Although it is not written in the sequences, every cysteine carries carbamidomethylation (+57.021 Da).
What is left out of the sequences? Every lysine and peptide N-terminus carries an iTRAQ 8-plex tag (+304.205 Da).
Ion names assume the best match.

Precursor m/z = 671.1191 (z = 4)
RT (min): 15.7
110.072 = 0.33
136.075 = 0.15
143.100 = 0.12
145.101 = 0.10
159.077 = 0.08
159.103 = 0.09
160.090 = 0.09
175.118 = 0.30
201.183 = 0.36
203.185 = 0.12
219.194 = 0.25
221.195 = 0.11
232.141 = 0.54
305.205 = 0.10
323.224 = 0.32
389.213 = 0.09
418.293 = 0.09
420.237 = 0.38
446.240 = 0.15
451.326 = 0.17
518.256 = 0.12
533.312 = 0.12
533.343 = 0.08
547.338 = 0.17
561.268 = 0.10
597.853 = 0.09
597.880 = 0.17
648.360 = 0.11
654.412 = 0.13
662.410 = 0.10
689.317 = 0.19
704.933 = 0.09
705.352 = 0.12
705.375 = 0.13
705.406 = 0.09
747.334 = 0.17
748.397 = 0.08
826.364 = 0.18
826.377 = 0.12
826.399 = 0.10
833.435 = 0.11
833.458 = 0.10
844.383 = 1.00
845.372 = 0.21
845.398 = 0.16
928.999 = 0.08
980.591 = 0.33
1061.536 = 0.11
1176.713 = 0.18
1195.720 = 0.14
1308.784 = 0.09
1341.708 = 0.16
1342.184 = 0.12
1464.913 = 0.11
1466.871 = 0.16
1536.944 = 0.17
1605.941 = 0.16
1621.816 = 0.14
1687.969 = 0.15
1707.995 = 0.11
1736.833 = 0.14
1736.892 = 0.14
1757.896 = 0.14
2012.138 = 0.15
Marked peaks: 175.12 y1, 389.21 y3, 518.26 y4, 747.33 y6, 844.38 y7, 980.59 b3, 547.34 b4^2, 597.88 b5^2, 654.41 b6^2, 704.93 b7^2, 1536.94 b9, 826.36 y7-H2O, 1176.71 b5-H2O, 1605.94 b10-H2O, 1708.00 b11-NH3
Best candidate: KQDITITGASTLPNDEVDR - confident, 99%
Matched intensity: 31%
Cleavages seen: 11 of 18
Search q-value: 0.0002
Precursor neutral mass: 2680.447 Da
Order not fixed by the main ion series: K1-D3, G8-A9, S10-L12, N14-D15, V17-D18

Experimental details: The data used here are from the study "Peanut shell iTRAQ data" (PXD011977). The sample originates from Arachis hypogaea. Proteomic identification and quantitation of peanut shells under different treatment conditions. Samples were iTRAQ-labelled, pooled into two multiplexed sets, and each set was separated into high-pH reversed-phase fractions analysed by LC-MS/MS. The sample: run type: fraction series; material: shell; extract: high-pH reversed-phase peptide fraction; itraq channels: mixed treatment conditions. The protein sample was treated with trypsin for digestion. MS used: TripleTOF 5600.